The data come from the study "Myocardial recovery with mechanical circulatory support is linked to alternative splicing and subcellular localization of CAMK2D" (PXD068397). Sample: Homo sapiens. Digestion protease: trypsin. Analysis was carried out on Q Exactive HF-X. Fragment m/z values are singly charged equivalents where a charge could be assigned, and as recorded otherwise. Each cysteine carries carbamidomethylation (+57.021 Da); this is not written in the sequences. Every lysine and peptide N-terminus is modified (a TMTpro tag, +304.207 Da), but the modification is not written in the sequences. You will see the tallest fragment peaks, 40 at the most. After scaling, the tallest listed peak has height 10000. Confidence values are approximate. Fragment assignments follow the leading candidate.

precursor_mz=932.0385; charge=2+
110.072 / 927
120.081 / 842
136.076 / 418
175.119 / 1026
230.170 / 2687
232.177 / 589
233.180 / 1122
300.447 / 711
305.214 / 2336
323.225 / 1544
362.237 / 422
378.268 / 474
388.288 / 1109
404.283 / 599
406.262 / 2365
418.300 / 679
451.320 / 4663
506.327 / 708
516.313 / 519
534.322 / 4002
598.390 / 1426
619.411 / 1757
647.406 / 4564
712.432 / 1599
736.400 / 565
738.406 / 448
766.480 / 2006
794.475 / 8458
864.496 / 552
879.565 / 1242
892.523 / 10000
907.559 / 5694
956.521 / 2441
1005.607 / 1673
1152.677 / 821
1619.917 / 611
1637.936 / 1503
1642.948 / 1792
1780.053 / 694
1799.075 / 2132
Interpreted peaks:
Imm-F 120.081
intact tag 305.214
a1 378.268
b1 406.262
y1 451.320
a2 506.327
b2-H2O 516.313
b2 534.322
y2 598.390
a3 619.411
b3 647.406
y3 712.432
a4 766.480
b4 794.475
a5 879.565
y5-CH4SO 892.523
b5 907.559
y5 956.521
y6-CH4SO 1005.607
y7-CH4SO 1152.677
Assignment: TQIFLPM[+15.9949]NFK (near certain, 99%)
Mods: oxidation on M7 | Elemental formula: C75[13C]14H141N15[15N]4O21S | Calculated monoisotopic mass: 1862.0621 Da | Matched intensity: 74% | Protein: Ecto-ADP-ribosyltransferase 3 (ART3, Q13508) | Residues: 82-91 | Precursor neutral mass: 1862.062 Da | Residues whose order the peaks leave open: P6-M7